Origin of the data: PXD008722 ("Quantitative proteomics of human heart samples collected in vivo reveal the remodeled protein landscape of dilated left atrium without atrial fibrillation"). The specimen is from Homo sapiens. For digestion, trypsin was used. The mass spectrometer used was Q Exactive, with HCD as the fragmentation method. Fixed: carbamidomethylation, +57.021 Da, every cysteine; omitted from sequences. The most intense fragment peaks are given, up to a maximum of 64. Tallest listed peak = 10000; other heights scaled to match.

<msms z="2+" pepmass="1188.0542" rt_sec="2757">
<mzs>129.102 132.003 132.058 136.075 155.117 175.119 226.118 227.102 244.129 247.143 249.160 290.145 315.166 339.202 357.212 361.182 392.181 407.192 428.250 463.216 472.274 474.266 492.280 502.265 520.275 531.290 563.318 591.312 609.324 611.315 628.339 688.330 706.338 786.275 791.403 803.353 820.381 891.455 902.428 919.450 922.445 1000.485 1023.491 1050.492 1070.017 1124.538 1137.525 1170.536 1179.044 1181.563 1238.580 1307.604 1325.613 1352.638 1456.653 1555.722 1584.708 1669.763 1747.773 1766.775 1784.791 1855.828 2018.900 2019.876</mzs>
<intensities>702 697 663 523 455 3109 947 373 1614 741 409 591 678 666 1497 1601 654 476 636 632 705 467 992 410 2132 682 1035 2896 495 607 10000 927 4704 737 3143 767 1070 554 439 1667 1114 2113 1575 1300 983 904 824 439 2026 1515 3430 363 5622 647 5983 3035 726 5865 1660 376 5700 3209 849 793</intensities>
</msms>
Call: KDLYAN[Deamidated]NVMSGGTTMYPGIADR, probable, 95%
Mods: deamidation on N6 | Calculated monoisotopic mass: 2374.0933 Da | Share of listed intensity explained: 88% | Stretches of unproven order: K1-D2
Interpreted peaks: immonium Y at 136.075 | y1 at 175.119 | b2-H2O at 226.118 | b2-NH3 at 227.102 | b2 at 244.129 | y2 at 290.145 | b3-H2O at 339.202 | b3 at 357.212 | y3 at 361.182 | internal DLY at 392.181 | internal DLYA at 463.216 | y4 at 474.266 | a4 at 492.280 | b4-H2O at 502.265 | b4 at 520.275 | y5 at 531.290 | a5 at 563.318 | b5 at 591.312 | y6-NH3 at 611.315 | y6 at 628.339 | b6-H2O at 688.330 | b6 at 706.338 | y7 at 791.403 | b7-NH3 at 803.353 | b7 at 820.381 | a8 at 891.455 | b8-NH3 at 902.428 | b8 at 919.450 | y8 at 922.445 | y9 at 1023.491 | b9 at 1050.492 | y10 at 1124.538 | b10 at 1137.525 | parent-H2O++ at 1179.044 | y11 at 1181.563 | y12 at 1238.580 | y13-H2O at 1307.604 | y13 at 1325.613 | y14 at 1456.653 | y15 at 1555.722 | b15 at 1584.708 | y16 at 1669.763 | b16 at 1747.773 | y17-H2O at 1766.775 | y17 at 1784.791 | y18 at 1855.828 | y19 at 2018.900